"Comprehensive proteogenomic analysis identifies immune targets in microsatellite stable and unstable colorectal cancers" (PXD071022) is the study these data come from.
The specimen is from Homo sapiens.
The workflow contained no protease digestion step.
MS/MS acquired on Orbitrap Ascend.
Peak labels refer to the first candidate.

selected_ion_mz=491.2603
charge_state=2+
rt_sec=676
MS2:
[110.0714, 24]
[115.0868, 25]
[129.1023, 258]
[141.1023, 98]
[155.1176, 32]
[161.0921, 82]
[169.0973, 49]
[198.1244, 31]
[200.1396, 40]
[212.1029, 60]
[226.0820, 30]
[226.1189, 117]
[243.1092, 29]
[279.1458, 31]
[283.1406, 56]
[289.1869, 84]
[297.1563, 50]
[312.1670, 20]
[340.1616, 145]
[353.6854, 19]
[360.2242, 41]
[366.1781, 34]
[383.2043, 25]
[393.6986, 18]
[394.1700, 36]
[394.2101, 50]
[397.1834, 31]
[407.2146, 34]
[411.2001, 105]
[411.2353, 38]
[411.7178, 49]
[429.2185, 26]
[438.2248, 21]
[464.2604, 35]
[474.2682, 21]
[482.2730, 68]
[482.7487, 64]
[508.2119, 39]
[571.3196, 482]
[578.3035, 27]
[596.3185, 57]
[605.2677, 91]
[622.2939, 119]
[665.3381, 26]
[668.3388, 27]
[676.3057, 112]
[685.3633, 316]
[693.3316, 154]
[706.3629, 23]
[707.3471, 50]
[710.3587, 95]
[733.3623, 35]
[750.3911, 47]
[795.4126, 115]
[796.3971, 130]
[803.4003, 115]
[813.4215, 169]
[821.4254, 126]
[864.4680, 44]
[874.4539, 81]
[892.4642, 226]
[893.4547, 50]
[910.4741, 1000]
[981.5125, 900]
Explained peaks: y2 +AA 161.09 | y3 +K 289.19 | y4 +A 360.22 | y5 +N 474.27 | y6 +P 571.32 | y7 +N 685.36 | y8 +Q 813.42 | y8(2+) 407.21 | y9 +P 910.47 | b2 +AP 169.10 | b3 +Q 297.16 | b4 +N 411.20 | b6 +PN 622.29 | b7 +A 693.33 | b8 +K 821.43 | b9 +A 892.46 | y7-17 668.34 | y8-17 796.40 | y9-17 893.45 | b3-18 279.15 | b4-17 394.17 | b6-17 605.27 | b7-17 676.31 | b9-18 874.45 | b9-17(2+) 438.22 | a2 141.10 | a4 383.20 | a7 665.34 | a9 864.47 | precursor-17(2+) 482.75 | precursor 981.51 | internal PQ-28 198.12 | internal AK 200.14 | internal NP 212.10 | internal PQ 226.12 | internal QN 243.11 | internal PNA 283.14 | internal PQN 340.16 | internal NPNA 397.18 | internal PNAK 411.24 | internal PNAKA 482.27
Plausible peptides:
#1 APQNPNAKAA | 99%
PTMs: none; Chemical formula: C41H68N14O14; Monoisotopic mass: 980.5039 Da; Precursor mass error: +2.1 ppm; Backbone bonds with an ion: 9 of 9; Protein match: Integrin beta-4 (ITGB4, P16144); Protein positions: 1129-1138; Measured neutral mass: 980.506 Da; Order not fixed by the main ion series: none